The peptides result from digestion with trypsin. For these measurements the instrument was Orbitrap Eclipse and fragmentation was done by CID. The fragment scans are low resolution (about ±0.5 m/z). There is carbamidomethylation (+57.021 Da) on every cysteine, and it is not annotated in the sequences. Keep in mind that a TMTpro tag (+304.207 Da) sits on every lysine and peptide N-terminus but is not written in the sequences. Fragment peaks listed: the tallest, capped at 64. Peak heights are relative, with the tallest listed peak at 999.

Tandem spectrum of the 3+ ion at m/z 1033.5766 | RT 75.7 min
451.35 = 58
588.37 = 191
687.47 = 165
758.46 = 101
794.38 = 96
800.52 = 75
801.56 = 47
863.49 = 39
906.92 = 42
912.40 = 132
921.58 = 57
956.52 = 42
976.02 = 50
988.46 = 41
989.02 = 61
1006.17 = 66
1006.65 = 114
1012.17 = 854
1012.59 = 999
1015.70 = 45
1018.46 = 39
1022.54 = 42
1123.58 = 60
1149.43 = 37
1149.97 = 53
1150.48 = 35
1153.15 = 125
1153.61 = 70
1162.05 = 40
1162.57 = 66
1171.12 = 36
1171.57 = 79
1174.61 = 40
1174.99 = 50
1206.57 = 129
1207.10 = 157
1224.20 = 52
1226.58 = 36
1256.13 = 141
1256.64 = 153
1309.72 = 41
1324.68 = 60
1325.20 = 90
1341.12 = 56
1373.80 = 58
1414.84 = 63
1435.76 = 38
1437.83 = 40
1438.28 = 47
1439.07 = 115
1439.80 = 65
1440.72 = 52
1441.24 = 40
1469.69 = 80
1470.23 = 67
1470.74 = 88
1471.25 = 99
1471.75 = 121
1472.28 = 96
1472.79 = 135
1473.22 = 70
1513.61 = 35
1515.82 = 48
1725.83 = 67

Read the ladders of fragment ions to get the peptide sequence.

The 3+ precursor at m/z 1033.5766 corresponds to a neutral mass of 3097.708 Da.

y ladder (C-terminus first), start = water + proton (19.018):
y1 451.35: +432.33 = K(+304.21)
y2 588.37: +137.02 = H
y3 687.47: +99.10 = V
y4 758.46: +70.99 = A
y5 921.58: +163.12 = Y
y6 1022.54: +100.96 = T
y7 1123.58: +101.04 = T
y? 1414.84: +291.26 = a gap that may be C(+57.02) + M, or Q + Y (this step gives no order)
y? 1515.82: +100.98 = T
y? 1725.83: +210.01 = a gap that may be L/I + P (this step gives no order)
Final y -> MH+: 1372.89 = a gap of unknown composition

b series read N-terminus first; origin at a proton (1.007):
b? 794.38: +793.37 = a gap that may be G + K(+304.21), after taking off the terminal +304.21 (this step gives no order)
b? 1226.58: +432.20 = K(+304.21)
b? 1373.80: +147.22 = F
b? 1470.74: +96.94 = P

Across the two ladders, b 1470.74 to the complement of y 1515.82: 113.16 = L/I

From these steps alone: [793.37]KFPLT[291.26]TTYAVHK. L stands for leucine or isoleucine, which have the same mass.

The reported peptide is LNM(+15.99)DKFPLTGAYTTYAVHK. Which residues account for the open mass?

(+304.21)-LNM(+15.99)D weighs 793.396, for the gap of 793.37.
GAY weighs 291.122, for the gap of 291.26.
The whole peptide comes to 3097.709 Da, against 3097.708 measured.

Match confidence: high
Assigned peaks:
451.35,y1
588.37,y2
687.47,y3
758.46,y4
794.38,b4
863.49,y13 2+
906.92,b11 2+
921.58,y5
988.46,b12 2+
1022.54,y6
1123.58,y7
1153.15,y15 2+
1162.05,b15-H2O 2+
1171.12,b15 2+
1207.10,b16 2+
1226.58,b5
1256.64,b17 2+
1325.20,b18 2+
1341.12,y18 2+
1373.80,b6
1414.84,y10
1470.74,b7
1515.82,y11
1725.83,y13